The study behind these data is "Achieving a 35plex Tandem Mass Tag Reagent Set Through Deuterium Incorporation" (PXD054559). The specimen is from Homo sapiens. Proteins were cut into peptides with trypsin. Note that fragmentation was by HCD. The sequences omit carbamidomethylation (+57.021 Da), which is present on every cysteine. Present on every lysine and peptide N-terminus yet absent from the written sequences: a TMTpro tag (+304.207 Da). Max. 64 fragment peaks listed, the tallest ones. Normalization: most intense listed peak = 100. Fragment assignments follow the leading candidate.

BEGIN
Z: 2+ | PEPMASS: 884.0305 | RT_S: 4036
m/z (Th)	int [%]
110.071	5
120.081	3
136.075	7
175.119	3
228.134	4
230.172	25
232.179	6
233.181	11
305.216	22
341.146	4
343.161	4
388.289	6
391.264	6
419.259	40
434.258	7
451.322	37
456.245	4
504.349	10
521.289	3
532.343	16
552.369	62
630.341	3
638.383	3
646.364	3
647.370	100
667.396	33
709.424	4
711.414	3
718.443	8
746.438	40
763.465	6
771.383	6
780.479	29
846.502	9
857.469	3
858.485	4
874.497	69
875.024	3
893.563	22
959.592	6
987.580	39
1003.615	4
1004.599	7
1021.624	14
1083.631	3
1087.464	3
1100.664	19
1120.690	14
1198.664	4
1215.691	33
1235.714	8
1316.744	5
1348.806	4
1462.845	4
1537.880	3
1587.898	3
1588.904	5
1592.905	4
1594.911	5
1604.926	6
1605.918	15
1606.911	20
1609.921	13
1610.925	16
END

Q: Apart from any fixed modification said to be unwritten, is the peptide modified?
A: Nope.

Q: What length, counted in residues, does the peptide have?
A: Length: 10 residues.

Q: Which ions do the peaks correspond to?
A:
- y1, 451.322
- y2, 552.369
- y3, 667.396
- y4, 780.479
- y5, 893.563
- y6, 1021.624
- y7, 1120.690
- y8, 1235.714
- y9, 1348.806
- b1, 419.259
- b2, 532.343
- b3, 647.370
- b4, 746.438
- b5, 874.497
- b6, 987.580
- b7, 1100.664
- b8, 1215.691
- b9, 1316.744
- y6-H2O, 1003.615
- y6-NH3, 1004.599
- b3-NH3, 630.341
- b5-NH3, 857.469
- b7-NH3, 1083.631
- b8-NH3, 1198.664
- a1, 391.264
- a2, 504.349
- a4, 718.443
- a5, 846.502
- a6, 959.592
- precursor-H2O^2, 875.024
- int VQ, 228.134
- int DVQ, 343.161
- int LDVQ, 456.245
- whole tag, 305.216

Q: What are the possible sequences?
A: {"NLDVQLLDTK": "firm"}